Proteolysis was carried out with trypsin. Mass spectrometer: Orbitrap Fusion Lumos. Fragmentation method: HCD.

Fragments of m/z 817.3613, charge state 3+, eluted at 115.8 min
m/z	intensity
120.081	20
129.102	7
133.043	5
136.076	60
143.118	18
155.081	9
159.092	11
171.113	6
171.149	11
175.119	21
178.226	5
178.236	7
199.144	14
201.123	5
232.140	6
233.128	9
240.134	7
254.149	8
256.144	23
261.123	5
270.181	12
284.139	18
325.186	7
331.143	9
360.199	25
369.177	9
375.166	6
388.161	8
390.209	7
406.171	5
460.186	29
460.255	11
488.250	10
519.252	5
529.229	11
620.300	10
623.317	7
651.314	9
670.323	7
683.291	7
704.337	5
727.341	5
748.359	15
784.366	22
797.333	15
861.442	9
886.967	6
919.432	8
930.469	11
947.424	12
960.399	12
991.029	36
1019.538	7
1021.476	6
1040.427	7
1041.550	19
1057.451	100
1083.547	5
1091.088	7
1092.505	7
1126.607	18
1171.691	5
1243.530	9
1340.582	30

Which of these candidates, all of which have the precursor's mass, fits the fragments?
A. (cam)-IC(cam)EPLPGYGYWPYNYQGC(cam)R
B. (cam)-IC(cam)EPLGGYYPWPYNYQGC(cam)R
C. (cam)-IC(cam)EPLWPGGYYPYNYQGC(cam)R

Candidate B. Per candidate, the matched b and y ions number 12 for A, 15 for B and 11 for C.

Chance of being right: 90%
Explained peaks:
  133.04 imm(C(cam))
  136.08 imm(Y)
  143.12 a1+
  159.09 imm(W)
  171.11 b1+
  175.12 y1+
  233.13 YP-CO internal
  256.14 PW-CO internal
  261.12 YP internal
  284.14 PW internal
  325.19 PLGG internal
  331.14 b2+
  375.17 PYN internal
  406.17 NYQ internal
  460.19 b3+
  488.25 PLGGY internal
  529.23 y8++
  651.31 PLGGYY internal
  670.32 b5+
  683.29 y5+
  727.34 b6+
  784.37 b7+
  797.33 y6+
  919.43 a8+
  947.42 b8+
  960.40 y7+
  1040.43 y8-NH3+
  1057.45 y8+
  1243.53 y9+
  1340.58 y10+